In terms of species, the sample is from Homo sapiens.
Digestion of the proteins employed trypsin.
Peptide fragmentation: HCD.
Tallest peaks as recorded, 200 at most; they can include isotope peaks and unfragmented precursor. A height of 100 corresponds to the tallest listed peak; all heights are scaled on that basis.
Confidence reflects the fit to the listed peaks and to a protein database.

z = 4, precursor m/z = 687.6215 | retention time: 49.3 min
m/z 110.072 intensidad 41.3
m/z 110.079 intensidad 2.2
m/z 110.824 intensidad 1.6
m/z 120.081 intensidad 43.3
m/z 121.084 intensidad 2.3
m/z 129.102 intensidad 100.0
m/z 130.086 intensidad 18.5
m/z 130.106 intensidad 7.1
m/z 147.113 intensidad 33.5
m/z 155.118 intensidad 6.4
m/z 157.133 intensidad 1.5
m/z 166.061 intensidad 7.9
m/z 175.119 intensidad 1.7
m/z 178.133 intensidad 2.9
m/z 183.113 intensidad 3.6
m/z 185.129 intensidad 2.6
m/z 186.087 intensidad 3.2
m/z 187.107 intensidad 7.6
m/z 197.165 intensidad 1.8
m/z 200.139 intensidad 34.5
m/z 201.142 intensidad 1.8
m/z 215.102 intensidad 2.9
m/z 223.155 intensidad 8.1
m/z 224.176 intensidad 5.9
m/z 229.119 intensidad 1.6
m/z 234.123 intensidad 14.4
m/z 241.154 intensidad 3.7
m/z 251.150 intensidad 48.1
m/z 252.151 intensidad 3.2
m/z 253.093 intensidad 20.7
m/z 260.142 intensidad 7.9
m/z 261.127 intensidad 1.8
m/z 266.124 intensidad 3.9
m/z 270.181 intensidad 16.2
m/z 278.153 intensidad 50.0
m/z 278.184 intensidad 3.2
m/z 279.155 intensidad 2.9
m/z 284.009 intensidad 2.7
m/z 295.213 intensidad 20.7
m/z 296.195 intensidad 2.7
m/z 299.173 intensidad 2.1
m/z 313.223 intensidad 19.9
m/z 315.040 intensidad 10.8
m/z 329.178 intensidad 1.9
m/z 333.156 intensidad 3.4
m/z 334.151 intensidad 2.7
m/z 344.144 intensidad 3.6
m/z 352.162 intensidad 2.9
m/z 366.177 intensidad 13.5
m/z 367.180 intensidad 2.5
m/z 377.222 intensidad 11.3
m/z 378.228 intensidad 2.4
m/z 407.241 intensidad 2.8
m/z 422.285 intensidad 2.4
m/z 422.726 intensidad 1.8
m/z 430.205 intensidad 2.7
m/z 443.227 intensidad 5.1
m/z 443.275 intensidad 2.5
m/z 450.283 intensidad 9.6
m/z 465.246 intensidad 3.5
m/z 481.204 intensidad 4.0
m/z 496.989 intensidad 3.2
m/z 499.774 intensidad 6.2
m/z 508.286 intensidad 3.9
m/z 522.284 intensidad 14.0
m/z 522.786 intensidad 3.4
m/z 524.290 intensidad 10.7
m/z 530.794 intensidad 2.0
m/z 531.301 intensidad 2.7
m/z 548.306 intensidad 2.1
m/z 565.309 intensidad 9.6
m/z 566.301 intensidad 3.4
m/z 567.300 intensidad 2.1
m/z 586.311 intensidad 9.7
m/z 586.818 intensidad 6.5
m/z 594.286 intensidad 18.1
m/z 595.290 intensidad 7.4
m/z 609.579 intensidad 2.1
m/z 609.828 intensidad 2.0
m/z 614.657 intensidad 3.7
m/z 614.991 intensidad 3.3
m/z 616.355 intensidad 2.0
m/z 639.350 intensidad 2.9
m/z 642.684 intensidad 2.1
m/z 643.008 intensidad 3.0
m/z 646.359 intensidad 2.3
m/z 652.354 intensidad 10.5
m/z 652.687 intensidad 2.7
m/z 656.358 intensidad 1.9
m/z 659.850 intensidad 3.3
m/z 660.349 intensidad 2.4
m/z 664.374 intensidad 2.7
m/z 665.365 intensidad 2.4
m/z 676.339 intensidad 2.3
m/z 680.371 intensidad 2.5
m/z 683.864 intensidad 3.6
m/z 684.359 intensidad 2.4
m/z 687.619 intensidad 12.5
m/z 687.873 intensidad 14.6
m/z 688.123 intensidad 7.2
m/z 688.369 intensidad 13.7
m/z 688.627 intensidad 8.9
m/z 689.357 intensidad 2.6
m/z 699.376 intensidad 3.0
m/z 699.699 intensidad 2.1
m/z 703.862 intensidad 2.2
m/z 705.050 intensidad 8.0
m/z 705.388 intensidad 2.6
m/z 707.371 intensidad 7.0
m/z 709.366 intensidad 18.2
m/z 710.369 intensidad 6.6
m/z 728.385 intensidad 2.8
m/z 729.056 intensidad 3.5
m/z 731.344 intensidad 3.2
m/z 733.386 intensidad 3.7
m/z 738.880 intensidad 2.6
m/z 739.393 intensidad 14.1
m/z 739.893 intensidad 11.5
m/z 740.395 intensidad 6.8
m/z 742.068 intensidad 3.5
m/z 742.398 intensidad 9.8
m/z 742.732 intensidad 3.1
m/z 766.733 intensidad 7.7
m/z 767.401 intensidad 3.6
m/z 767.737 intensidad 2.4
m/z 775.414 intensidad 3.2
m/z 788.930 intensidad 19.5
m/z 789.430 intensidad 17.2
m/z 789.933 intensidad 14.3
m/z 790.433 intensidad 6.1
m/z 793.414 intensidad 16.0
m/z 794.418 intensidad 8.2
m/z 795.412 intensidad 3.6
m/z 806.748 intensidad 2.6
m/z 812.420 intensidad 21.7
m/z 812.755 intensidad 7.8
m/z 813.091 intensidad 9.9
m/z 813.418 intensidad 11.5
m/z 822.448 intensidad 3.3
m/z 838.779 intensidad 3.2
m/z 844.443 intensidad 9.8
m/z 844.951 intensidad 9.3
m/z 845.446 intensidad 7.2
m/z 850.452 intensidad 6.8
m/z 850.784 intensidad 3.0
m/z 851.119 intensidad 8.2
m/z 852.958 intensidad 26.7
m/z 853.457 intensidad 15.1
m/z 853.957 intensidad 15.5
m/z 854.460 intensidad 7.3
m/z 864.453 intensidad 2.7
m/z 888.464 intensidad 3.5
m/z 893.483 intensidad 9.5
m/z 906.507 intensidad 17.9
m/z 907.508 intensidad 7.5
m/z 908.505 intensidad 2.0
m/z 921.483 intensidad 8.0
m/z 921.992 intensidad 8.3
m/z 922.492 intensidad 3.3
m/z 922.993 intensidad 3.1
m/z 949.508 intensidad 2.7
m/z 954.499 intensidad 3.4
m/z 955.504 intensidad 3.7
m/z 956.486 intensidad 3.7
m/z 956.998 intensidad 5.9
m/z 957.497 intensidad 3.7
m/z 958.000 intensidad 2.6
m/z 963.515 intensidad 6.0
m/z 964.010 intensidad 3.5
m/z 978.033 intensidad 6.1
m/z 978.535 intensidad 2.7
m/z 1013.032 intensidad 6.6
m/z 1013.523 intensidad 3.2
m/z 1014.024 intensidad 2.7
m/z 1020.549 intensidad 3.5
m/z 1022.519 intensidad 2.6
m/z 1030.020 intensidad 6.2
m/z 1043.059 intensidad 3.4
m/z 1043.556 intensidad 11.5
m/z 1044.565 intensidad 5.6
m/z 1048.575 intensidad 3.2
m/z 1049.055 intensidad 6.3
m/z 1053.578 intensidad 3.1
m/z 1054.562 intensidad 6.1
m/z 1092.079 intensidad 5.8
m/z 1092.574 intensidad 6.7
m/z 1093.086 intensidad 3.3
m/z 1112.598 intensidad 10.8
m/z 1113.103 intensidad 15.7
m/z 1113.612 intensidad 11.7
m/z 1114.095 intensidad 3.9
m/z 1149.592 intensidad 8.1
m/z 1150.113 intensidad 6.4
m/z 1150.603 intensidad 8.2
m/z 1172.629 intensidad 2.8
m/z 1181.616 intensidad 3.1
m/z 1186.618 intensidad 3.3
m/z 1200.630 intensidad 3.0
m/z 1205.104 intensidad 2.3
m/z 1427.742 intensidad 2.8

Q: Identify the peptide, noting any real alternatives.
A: AKLHDVELHQVAERVEALGQFVMK, probability 99%

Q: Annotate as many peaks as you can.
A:
110.07 immonium H
120.08 immonium F
121.08 immonium F isotope
129.10 y1-H2O
130.09 y1-NH3
130.11 y1-H2O isotope
147.11 y1
157.13 int AL-CO
183.11 b2-NH3
185.13 int AL
186.09 int GQ
187.11 int DV-CO
200.14 b2
201.14 b2 isotope
215.10 int DV
223.16 int LH-CO
229.12 int VE
251.15 int LH
252.15 int LH isotope
253.09 int HD
260.14 y2-H2O
261.13 y2-NH3
266.12 int HQ
278.15 y2
279.16 y2 isotope
295.21 b3-H2O
296.20 b3-NH3
299.17 int QVA
313.22 b3
333.16 int GQF
344.14 int DVE
352.16 int HDV
366.18 int LHD
367.18 int LHD isotope
377.22 y3
378.23 y3 isotope
422.29 a4
450.28 b4
465.25 int LHDV
481.20 int HDVE
522.28 b9(2+)
522.79 b9(2+) isotope
524.29 y4
565.31 b5
586.31 b10(2+)
586.82 b10(2+) isotope
614.66 y16(3+)
614.99 y16(3+) isotope
639.35 y11(2+)
642.68 b17(3+)
646.36 b6-H2O
652.35 y5
664.37 b6
680.37 b18(3+)
687.62 precursor(4+)
687.87 precursor(4+) isotope
688.12 precursor(4+) 2nd isotope
688.37 precursor(4+) 3rd isotope
699.38 b19(3+)
703.86 y12(2+)
709.37 y6
710.37 y6 isotope
728.39 y19(3+)
739.39 y13(2+)
739.89 y13(2+) isotope
740.40 y13(2+) 2nd isotope
742.07 b20(3+)
766.73 y20(3+)
775.41 b7-H2O
788.93 y14(2+)
789.43 y14(2+) isotope
789.93 y14(2+) 2nd isotope
790.43 y14(2+) 3rd isotope
793.41 b7
794.42 b7 isotope
812.42 y21(3+)
812.76 y21(3+) isotope
813.09 y21(3+) 2nd isotope
822.45 y7
844.44 y15-NH3(2+)
844.95 y15-NH3(2+) isotope
845.45 y15-NH3(2+) 2nd isotope
852.96 y15(2+)
853.46 y15(2+) isotope
853.96 y15(2+) 2nd isotope
854.46 y15(2+) 3rd isotope
893.48 y8
906.51 b8
907.51 b8 isotope
908.51 b8 2nd isotope
921.48 y16(2+)
921.99 y16(2+) isotope
922.49 y16(2+) 2nd isotope
922.99 y16(2+) 3rd isotope
954.50 b17-H2O(2+)
963.52 b17(2+)
964.01 b17(2+) isotope
978.03 y17(2+)
978.54 y17(2+) isotope
1022.52 y9
1043.56 b9
1044.57 b9 isotope
1048.58 b19(2+)
1092.08 y19(2+)
1092.57 y19(2+) isotope
1112.60 b20(2+)
1113.10 b20(2+) isotope
1113.61 b20(2+) 2nd isotope
1149.59 y20(2+)

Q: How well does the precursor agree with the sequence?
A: Using the theoretical m/z of 687.6220, one obtains an error of -0.7 ppm.

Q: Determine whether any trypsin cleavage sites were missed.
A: Cleavage was missed after K2 and R14, for a total of 2.